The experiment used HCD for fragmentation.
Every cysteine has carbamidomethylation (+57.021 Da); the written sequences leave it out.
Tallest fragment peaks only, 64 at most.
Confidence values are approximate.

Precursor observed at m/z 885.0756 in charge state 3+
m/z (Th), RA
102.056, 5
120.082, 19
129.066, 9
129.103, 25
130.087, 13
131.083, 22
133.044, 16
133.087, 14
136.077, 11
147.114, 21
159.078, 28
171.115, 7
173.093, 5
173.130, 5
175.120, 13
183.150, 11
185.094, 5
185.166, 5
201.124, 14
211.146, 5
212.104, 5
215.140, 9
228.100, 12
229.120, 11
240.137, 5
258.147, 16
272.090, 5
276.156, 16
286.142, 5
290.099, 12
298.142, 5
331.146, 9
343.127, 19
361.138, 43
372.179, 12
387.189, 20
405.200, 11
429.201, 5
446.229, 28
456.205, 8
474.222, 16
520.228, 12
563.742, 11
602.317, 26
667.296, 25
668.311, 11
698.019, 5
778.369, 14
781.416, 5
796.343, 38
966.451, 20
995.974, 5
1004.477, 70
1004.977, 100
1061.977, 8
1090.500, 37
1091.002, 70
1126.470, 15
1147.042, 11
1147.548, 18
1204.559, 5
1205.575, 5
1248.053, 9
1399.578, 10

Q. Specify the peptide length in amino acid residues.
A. It contains 24 residues.

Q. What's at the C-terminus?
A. It is lysine (K).

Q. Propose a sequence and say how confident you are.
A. {"ASSDIGDPLRELGSECGIEFDEEK": "near certain"}

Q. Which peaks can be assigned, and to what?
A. 147.114 (y1), 276.156 (y2), 405.200 (y3), 520.228 (y4), 667.296 (y5), 796.343 (y6), 966.451 (y8), 1126.470 (y9), 563.742 (y9 2+), 1399.578 (y12), 1004.477 (y17 2+), 1090.500 (y19 2+), 1147.042 (y20 2+), 1204.559 (y21 2+), 159.078 (b2), 361.138 (b4), 474.222 (b5), 129.103 (y1-H2O), 130.087 (y1-NH3), 258.147 (y2-H2O), 387.189 (y3-H2O), 228.100 (b3-H2O), 343.127 (b4-H2O), 131.083 (a2), 446.229 (a5), 171.115 (internal IG), 183.150 (internal PL-CO), 201.124 (internal DI-CO), 211.146 (internal PL), 229.120 (internal DI), 272.090 (internal SSD-H2O), 286.142 (internal DIG), 290.099 (internal SSD), 331.146 (internal CGI), 102.056 (imm E), 120.082 (imm F), 133.044 (imm C(cam)), 1004.977 (y17 2+ isotope), 1091.002 (y19 2+ isotope), 1147.548 (y20 2+ isotope)

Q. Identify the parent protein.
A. Dolichyl-diphosphooligosaccharide--protein glycosyltransferase 48 kDa subunit (DDOST, P39656), residues 130 to 153.